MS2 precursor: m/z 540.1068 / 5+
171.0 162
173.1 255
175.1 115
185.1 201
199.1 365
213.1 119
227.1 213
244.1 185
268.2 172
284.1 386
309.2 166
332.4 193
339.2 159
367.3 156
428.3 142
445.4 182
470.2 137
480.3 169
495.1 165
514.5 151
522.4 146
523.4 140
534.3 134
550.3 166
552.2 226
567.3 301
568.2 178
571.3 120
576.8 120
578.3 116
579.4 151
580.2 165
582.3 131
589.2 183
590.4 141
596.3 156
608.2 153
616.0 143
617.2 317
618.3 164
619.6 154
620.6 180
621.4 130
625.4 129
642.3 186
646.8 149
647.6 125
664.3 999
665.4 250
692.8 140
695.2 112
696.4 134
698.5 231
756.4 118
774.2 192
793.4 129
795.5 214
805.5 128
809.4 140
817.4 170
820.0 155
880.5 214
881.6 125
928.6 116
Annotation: {"199.1": "a2", "227.1": "b2", "268.2": "y2", "367.3": "y3", "480.3": "y4", "617.2": "y5", "618.3": "y5 13C", "664.3": "b12-H2O++ or b12-NH3++", "698.5": "y6-H2O", "774.2": "y14++", "817.4": "y7"}
Hits:
1) ILK(+8)DQDTLSQHGIHDGLTVHLVIK(+8) [0.99]
Modifications: a heavy SILAC label on K3 and a heavy SILAC label on K24
Chemical formula: C107[13C]12H198N30[15N]4O36
Precursor error: -0.6 ppm
Cleavages seen: 7 of 23
Organism: Homo sapiens
Neutral mass: 2695.498 Da

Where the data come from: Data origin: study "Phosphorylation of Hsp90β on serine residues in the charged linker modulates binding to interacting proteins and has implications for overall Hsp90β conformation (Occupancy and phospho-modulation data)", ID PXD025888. In terms of species, the sample is from Homo sapiens. Run on Orbitrap Fusion. MS2 resolution: low (0.5 m/z tolerance).